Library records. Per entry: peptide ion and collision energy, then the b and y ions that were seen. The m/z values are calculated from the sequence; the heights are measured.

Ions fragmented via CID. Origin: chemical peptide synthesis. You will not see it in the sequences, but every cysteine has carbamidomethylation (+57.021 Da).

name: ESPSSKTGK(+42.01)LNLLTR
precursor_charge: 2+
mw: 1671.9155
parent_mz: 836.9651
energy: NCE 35
peaks:
- [276.167, 4, "y2"]
- [387.685, 1, "b8++"]
- [389.251, 8, "y3"]
- [401.167, 3, "b4"]
- [488.199, 2, "b5"]
- [502.335, 7, "y4"]
- [529.280, 1, "b10++"]
- [586.301, 2, "b11++"]
- [593.369, 6, "y10++"]
- [616.294, 12, "b6"]
- [636.885, 10, "y11++"]
- [642.843, 2, "b12++"]
- [680.401, 4, "y12++"]
- [699.385, 10, "b13++"]
- [717.341, 5, "b7"]
- [728.928, 72, "y13++"]
- [729.462, 100, "y6"]
- [772.444, 52, "y14++"]
- [774.363, 5, "b8"]
- [899.567, 6, "y7"]
- [944.468, 4, "b9"]
- [956.589, 31, "y8"]
- [1057.636, 50, "y9"]
- [1171.595, 1, "b11"]
- [1185.731, 7, "y10"]
- [1272.763, 4, "y11"]
- [1284.679, 3, "b12"]
- [1359.795, 2, "y12"]
- [1397.763, 2, "b13"]
- [1456.848, 3, "y13"]
- [1498.811, 3, "b14"]

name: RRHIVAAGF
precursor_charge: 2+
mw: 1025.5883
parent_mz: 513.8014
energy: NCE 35
peaks:
- [166.086, 20, "y1"]
- [223.108, 12, "y2"]
- [282.180, 8, "b4++"]
- [294.145, 16, "y3"]
- [313.210, 16, "b2"]
- [331.714, 28, "b5++"]
- [365.182, 8, "y4"]
- [367.233, 32, "b6++"]
- [402.751, 16, "b7++"]
- [431.262, 100, "b8++"]
- [435.751, 8, "y8++"]
- [450.268, 4, "b3"]
- [464.250, 16, "y5"]
- [662.421, 4, "b5"]
- [714.393, 20, "y7"]
- [733.458, 12, "b6"]
- [861.517, 16, "b8"]
- [870.494, 4, "y8"]

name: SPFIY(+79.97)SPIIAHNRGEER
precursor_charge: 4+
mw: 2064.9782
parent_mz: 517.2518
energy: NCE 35
peaks:
- [175.119, 1, "y1"]
- [185.092, 7, "b2"]
- [216.114, 1, "y5+++"]
- [217.106, 3, "y3++"]
- [299.814, 20, "y7+++"]
- [304.162, 6, "y2"]
- [323.667, 7, "y5++"]
- [332.160, 7, "b3"]
- [361.188, 34, "y9+++"]
- [380.688, 9, "y6++"]
- [398.883, 1, "y10+++"]
- [431.234, 16, "y11+++"]
- [433.204, 1, "y3"]
- [445.245, 4, "b4"]
- [449.218, 23, "y7++"]
- [460.244, 7, "y12+++"]
- [484.736, 52, "y8++"]
- [490.226, 2, "y4"]
- [541.279, 100, "y9++"]
- [578.949, 53, "y14+++"]
- [588.282, 3, "b15+++"]
- [597.821, 8, "y10++"]
- [627.972, 70, "y15+++"]
- [631.296, 3, "b16+++"]
- [646.327, 11, "y5"]
- [653.815, 2, "b11++"]
- [660.323, 4, "y16+++"]
- [688.274, 3, "b5"]
- [689.863, 3, "y12++"]
- [710.837, 1, "b12++"]
- [775.306, 13, "b6"]
- [788.887, 5, "b13++"]
- [811.378, 12, "y13++"]
- [872.359, 2, "b7"]
- [985.443, 11, "b8"]